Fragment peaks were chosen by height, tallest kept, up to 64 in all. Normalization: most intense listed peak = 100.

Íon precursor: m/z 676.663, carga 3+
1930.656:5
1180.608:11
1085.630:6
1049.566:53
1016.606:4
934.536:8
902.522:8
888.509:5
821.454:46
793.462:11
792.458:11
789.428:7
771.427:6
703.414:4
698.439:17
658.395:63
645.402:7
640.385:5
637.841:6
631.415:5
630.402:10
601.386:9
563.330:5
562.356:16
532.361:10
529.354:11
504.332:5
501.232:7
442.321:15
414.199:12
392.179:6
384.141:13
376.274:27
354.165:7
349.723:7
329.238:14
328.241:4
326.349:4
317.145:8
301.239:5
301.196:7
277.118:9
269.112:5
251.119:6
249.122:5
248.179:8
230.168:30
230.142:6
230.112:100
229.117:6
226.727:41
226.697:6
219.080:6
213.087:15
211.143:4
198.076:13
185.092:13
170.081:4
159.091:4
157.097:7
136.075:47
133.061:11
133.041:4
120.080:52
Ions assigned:
y2+ 230.11
b4+ 658.40
b7+ 1049.57
immonium F 120.08
immonium Y 136.08
b5+ 821.45
intact tag 230.17
y2-NH3+ 213.09
b2+ 442.32
b1+ 329.24
internal SP 185.09
y4+ 414.20
y1+ 133.06
b8+ 1180.61
a5+ 793.46
b3+ 529.35
a4+ 630.40
internal FE 277.12
y3+ 317.15
b6+ 934.54
internal SP-CO 157.10
y5+ 501.23
internal LD 229.12
internal YLD 392.18
internal FE-CO 249.12
b4-H2O+ 640.39
a1+ 301.24
a4+ 13C 631.42
Sequences that fit:
- [TMT6plex]-VLSEYLDMFEASPSPN | near certain, 99%
PTMs: a TMT 6/10/11-plex tag on the N-terminus | Monoisotopic mass: 2026.9760 Da | Matched intensity: 66% | Cleavages seen: 13 of 15 | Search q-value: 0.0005 | Neutral mass: 2026.967 Da

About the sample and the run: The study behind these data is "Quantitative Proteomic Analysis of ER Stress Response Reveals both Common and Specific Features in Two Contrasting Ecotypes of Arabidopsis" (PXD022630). The origin of the sample is Arabidopsis thaliana. Recorded for this sample: material: whole seedlings. Peptides were produced with trypsin as the protease. Mass spectrometer Q Exactive, fragmentation HCD.